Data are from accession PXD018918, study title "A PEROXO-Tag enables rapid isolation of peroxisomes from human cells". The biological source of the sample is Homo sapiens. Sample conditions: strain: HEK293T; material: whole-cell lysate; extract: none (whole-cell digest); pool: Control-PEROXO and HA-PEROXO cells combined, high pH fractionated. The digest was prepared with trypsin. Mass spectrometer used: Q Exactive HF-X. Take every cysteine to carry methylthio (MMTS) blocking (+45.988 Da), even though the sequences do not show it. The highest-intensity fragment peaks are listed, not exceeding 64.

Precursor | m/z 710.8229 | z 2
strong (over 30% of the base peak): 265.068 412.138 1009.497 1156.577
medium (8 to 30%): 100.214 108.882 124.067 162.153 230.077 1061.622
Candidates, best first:
1. DNVPFHSLVFPC (prob. 0.80)
Observed mass: 1419.631 Da
Peak labels: 230.077 b2; 265.068 y2; 412.138 y3; 1009.497 b9; 1156.577 b10